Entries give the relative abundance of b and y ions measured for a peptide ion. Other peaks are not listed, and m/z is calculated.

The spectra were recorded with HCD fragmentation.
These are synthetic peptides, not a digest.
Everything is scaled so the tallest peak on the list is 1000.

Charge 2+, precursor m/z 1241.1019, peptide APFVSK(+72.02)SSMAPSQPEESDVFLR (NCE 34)
169.097(197) b2
175.119(219) y1
288.203(56) y2
316.166(276) b3
415.234(160) b4
435.271(73) y3
502.266(85) b5
534.340(299) y4
649.367(37) y5
702.382(64) b6
736.399(100) y6
865.441(94) y7
1007.487(80) b9
1078.524(65) b10
1091.537(481) y9
1306.627(66) y11
1403.680(1000) y12
1474.717(334) y13
1605.758(111) y14
1692.790(160) y15
1779.822(223) y16
1979.938(43) y17

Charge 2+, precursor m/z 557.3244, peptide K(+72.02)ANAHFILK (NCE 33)
147.113(1000) y1
260.197(612) y2
272.160(310) b2
297.653(134) b5^2+
371.188(519) b6^2+
373.281(188) y3
386.203(355) b3
457.241(156) b4
520.349(411) y4
594.299(541) b5
657.408(332) y5
728.445(377) y6
741.368(898) b6
842.488(992) y7
854.452(914) b7
913.525(617) y8
967.536(374) b8

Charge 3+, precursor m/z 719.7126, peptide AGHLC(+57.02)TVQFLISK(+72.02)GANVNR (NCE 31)
129.066(56) b2
175.119(478) y1
266.125(81) b3
289.162(130) y2
315.670(32) y6^2+
379.209(77) b4
388.230(130) y3
415.728(29) y7^2+
459.244(272) y8^2+
502.273(253) y4
515.786(8) y9^2+
572.328(34) y10^2+
573.310(181) y5
620.829(9) b11^2+
630.332(1000) y6
759.425(42) y13^2+
830.448(426) y7
867.414(28) b8
917.480(711) y8
934.988(30) b17^2+
992.009(44) b18^2+
1014.483(18) b9
1030.564(202) y9
1143.648(27) y10
1290.716(43) y11
1327.683(21) b12

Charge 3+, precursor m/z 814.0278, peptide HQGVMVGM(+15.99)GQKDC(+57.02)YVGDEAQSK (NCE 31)
147.113(84) y1
211.611(1) b4^2+
234.145(306) y2
266.125(293) b2
277.131(8) b5^2+
281.645(1) y5^2+
323.146(90) b3
326.665(29) b6^2+
339.159(7) y6^2+
355.176(88) b7^2+
362.203(178) y3
367.669(1) y7^2+
417.204(39) y8^2+
422.215(316) b4
428.694(72) b8^2+
433.241(279) y4
457.205(47) b9^2+
498.735(5) y9^2+
553.255(371) b5
562.283(231) y5
652.324(574) b6
677.310(129) y6
700.312(4) y12^2+
709.345(231) b7
734.332(1000) y7
764.341(2) y13^2+
833.400(608) y8
856.380(177) b8
996.463(193) y9
1009.934(1) y18^2+
1041.460(206) b10
1169.555(1) b11
1399.616(1) y12

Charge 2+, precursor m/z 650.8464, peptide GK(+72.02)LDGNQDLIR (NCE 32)
175.119(530) y1
258.145(1000) b2
288.203(133) y2
371.229(142) b3
393.193(34) b7^2+
401.287(141) y3
486.256(35) b4
516.314(79) y4
522.278(57) y9^2+
644.373(22) y5
758.416(16) y6
815.437(318) y7
900.406(44) b8
930.464(533) y8
1043.548(585) y9
1243.664(14) y10

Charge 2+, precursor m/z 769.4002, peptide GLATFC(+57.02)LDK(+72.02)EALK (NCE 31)
147.113(293) y1
171.113(1000) b2
242.150(371) b3
260.197(160) y2
331.234(177) y3
343.198(232) b4
460.277(185) y4
490.266(37) b5
524.771(25) y8^2+
539.766(7) b9^2+
598.305(2) y9^2+
648.829(4) y10^2+
650.297(39) b6
660.393(272) y5
740.889(10) y12^2+
775.420(298) y6
888.504(330) y7
1078.524(7) b9
1195.603(3) y9
1296.650(2) y10

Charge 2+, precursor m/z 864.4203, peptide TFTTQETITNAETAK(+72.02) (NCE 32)
249.123(1000) b2
350.171(371) b3
451.219(66) b4
460.240(40) y8^2+
520.261(217) y4
579.277(57) b5
591.298(167) y5
639.315(12) y11^2+
689.838(83) y12^2+
705.341(288) y6
708.320(141) b6
806.389(872) y7
813.896(8) y14^2+
919.473(214) y8
922.452(38) b8
1020.521(645) y9
1137.542(178) b10
1149.563(695) y10
1277.622(311) y11
1378.670(172) y12
1479.717(251) y13
1626.786(13) y14

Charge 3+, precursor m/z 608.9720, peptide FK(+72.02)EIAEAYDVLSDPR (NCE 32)
175.119(139) y1
272.172(1000) y2
331.181(14) b5^2+
348.192(40) b2
395.703(15) b6^2+
431.221(29) b7^2+
474.231(101) y4
477.234(90) b3
482.740(3) y8^2+
512.753(11) b8^2+
570.266(12) b9^2+
587.315(159) y5
590.318(85) b4
619.801(5) b10^2+
661.356(81) b5
686.383(120) y6
719.859(2) b12^2+
739.362(1) y13^2+
790.398(101) b6
801.410(78) y7
861.435(113) b7
964.473(22) y8
1024.499(4) b8
1035.510(3) y9
1139.526(23) b9
1238.594(3) b10
1477.717(1) y13

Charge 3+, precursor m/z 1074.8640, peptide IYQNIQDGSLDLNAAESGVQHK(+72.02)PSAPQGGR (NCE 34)
175.119(66) y1
232.140(19) y2
277.155(111) b2
289.162(49) y3
405.213(130) b3
417.220(14) y4
514.273(329) y5
519.256(190) b4
585.310(63) y6
632.340(70) b5
672.342(46) y7
739.379(21) y14^2+
769.395(1000) y8
803.900(18) y15^2+
839.419(54) y16^2+
874.937(38) y17^2+
875.426(37) b7
931.959(61) y18^2+
932.447(57) b8
969.511(219) y9
988.501(99) y19^2+
1046.014(68) y20^2+
1102.556(39) y21^2+
1106.570(159) y10
1146.072(33) y22^2+
1174.583(110) y23^2+
1232.097(102) y24^2+
1234.629(124) y11
1296.126(42) y25^2+
1319.641(16) b24^2+
1333.697(16) y12
1352.668(24) y26^2+
1390.719(54) y13
1477.751(97) y14
1606.793(68) y15
1677.830(46) y16
1748.867(41) y17
1862.910(33) y18